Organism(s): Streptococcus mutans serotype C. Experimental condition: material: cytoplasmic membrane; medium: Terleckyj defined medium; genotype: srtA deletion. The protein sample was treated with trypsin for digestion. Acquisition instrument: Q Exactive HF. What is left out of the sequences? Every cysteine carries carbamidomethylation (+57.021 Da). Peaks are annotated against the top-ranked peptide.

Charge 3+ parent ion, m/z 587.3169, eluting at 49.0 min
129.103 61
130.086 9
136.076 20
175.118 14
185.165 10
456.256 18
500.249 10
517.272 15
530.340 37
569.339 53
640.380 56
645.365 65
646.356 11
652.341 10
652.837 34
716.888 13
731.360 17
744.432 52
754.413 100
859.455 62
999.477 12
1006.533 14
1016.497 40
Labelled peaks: y4 530.34 | y5 645.37 | y6 744.43 | y7 859.46 | y8 1006.53 | b4 456.26 | b5 569.34 | b6 640.38 | b7 754.41 | b9 1016.50 | y1-H2O 129.10 | y1-NH3 130.09 | b9-NH3 999.48 | b9-NH3²⁺ 500.25
ID: VREALANFDVDNLRK (99%)
Formula: C76H126N24O24; Calculated monoisotopic mass: 1758.9377 Da; Share of listed intensity explained: 80%; Bonds covered: 8 of 14; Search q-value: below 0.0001